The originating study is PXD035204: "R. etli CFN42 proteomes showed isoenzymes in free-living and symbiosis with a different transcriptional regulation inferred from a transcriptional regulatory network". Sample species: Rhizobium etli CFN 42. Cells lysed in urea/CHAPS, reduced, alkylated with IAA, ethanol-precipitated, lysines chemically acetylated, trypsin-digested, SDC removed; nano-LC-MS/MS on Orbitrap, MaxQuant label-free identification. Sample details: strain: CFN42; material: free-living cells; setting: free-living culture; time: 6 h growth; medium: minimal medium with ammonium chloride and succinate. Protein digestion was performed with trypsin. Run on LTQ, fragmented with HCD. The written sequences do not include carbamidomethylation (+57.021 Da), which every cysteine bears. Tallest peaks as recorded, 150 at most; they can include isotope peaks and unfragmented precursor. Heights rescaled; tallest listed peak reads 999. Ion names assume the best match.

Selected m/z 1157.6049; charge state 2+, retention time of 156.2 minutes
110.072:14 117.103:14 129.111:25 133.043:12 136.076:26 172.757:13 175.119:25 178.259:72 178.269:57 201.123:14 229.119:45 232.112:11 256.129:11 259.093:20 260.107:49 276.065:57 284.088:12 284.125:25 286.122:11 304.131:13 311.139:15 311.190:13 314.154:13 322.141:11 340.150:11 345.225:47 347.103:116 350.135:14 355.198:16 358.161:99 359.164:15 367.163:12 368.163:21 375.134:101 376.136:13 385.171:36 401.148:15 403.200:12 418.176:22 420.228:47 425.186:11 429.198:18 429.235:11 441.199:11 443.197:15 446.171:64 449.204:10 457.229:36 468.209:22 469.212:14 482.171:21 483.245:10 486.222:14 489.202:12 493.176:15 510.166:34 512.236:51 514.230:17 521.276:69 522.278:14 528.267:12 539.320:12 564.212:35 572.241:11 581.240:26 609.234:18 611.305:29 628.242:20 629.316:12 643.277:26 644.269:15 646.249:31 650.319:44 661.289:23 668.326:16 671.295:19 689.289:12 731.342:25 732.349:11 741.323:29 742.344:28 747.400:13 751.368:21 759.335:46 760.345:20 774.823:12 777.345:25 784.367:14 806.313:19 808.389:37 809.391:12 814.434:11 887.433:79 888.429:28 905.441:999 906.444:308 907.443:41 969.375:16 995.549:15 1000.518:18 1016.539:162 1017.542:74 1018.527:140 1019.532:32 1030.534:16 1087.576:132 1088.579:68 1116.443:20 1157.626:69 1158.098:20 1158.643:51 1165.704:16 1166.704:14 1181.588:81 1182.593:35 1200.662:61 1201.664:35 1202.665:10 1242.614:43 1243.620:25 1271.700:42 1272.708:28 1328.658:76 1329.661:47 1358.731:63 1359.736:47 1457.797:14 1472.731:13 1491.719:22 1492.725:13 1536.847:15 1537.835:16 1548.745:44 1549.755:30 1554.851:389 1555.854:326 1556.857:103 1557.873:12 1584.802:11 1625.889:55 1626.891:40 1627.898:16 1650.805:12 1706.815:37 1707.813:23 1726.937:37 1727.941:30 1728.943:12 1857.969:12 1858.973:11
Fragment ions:
175.119,y1
345.225,y3
747.400,y7
1016.539,y10
1087.576,y11
1200.662,y12
1271.700,y13
1358.731,y14
1457.797,y15
1554.851,y16
1625.889,y17
1726.937,y18
1857.969,y19
229.119,b2
358.161,b3
457.229,b4
1536.847,y16-18
340.150,b3-18
742.344,b7-18
201.123,a2
429.235,a4
286.122,internal MTA-18
304.131,internal MTA
355.198,internal APVS
403.200,internal VMTA
489.202,internal EEVM
539.320,internal PVSAIA
359.164,b3 M+1
1017.542,y10 M+1
1088.579,y11 M+1
1201.664,y12 M+1
1202.665,y12 M+2
1272.708,y13 M+1
1359.736,y14 M+1
1555.854,y16 M+1
1556.857,y16 M+2
1557.873,y16 M+3
1626.891,y17 M+1
1627.898,y17 M+2
1727.941,y18 M+1
1728.943,y18 M+2
1858.973,y19 M+1
Putative IDs: {"VEEVMTAPVSAIAPTASLSDAVR": "near certain"}
PTMs: none; Bond coverage: 15 of 22; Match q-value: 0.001; From protein: Hypothetical conserved protein (RHE_PC00107, Q2K1F2); Location: 90-112; Precursor neutral mass: 2313.195 Da; Order not shown by the fragments: V1-E2, P14-A16, S17-D20, A21-V22
Probably mixed in: VCDAYGTGYFYIPGTETCLK, charge 2, m/z 1158.02; its peaks: b2 260.107, b3 375.134, y3 420.228, b4 446.171, y4 521.276, b5 609.234, y5 650.319, y6 751.368, y7 808.389, y8 905.441, y9 1018.527, y10 1181.588, y11 1328.658, y12 1491.719, y13 1548.745, y15 1706.815